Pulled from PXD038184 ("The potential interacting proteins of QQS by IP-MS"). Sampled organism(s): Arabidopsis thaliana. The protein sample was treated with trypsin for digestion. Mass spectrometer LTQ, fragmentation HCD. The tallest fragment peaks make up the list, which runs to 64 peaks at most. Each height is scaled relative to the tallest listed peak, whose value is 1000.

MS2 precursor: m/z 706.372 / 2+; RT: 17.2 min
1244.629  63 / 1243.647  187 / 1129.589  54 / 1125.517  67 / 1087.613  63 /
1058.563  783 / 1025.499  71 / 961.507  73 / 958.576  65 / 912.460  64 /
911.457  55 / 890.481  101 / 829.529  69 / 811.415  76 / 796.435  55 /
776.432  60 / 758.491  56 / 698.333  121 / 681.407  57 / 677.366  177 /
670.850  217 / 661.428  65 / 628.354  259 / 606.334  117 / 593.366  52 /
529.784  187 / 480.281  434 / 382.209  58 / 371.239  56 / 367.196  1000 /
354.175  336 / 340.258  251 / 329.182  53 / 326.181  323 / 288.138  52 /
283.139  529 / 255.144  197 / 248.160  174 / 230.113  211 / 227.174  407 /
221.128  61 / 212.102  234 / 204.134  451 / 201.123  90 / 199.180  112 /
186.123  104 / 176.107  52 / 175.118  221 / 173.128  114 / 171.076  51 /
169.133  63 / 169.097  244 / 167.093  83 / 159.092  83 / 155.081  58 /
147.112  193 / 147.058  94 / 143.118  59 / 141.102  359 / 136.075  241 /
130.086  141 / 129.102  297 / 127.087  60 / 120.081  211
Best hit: APGGAPANVAC[Propionamide]AITK (0.70)
Peak identities: y1-H2O = 129.102, y1-NH3 = 130.086, a2 = 141.102, y1 = 147.112, b2 = 169.097, int PGG = 212.102, y2 = 248.160, a4 = 255.144, b4 = 283.139, a5 = 326.181, b5 = 354.175, int PANV = 382.209, y10++ = 529.784, y5 = 606.334, y14++ = 670.850, y6 = 677.366, y7 = 776.432, y8 = 890.481, y9 = 961.507, y10 = 1058.563, y11 = 1129.589, y13 = 1243.647